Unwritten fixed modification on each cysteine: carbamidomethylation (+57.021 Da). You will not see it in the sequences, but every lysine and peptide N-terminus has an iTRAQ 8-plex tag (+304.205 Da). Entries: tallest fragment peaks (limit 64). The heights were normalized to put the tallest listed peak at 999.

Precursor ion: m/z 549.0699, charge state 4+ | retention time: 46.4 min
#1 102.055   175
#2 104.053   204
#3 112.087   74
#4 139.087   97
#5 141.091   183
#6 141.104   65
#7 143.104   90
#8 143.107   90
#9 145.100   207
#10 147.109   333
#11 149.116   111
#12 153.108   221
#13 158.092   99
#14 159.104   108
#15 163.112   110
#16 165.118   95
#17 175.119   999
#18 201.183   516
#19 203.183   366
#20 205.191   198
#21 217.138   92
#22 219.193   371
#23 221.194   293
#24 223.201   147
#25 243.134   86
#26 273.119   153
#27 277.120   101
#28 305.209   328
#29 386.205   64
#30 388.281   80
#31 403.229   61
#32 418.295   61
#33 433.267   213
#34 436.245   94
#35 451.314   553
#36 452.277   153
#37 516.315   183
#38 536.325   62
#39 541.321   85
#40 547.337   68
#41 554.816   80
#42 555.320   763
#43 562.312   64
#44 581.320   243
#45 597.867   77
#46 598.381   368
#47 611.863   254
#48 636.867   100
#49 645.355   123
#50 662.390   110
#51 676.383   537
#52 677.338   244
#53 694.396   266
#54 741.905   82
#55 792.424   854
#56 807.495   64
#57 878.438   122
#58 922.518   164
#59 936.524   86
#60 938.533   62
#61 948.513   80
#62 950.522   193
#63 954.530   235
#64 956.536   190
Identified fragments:
555.32	b4++
451.31	y1
676.38	b6++
598.38	y2
305.21	intact tag
611.86	b5++
677.34	b3
954.53	y5-NH3
433.27	b1
104.05	immonium M
102.06	immonium E
741.91	b7++
562.31	b2
Peptide: QEDKLEMLFK
Confidence: 99%
Modified residues: only the fixed ones
Chemical formula: C78[13C]21H165N22[15N]3O27S
Theoretical neutral mass: 2192.2643 Da
Precursor error: -6.3 ppm
Precursor neutral mass: 2192.250 Da

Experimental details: Sample origin: Capra hircus. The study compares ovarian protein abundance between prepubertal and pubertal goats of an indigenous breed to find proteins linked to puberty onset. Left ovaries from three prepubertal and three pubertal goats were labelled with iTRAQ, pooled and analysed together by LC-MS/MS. Sample details: strain: Anhui white goat; material: ovary; itraq mix: prepubertal and pubertal ovaries. Digestion was done with trypsin. The measurements were made on Q Exactive HF.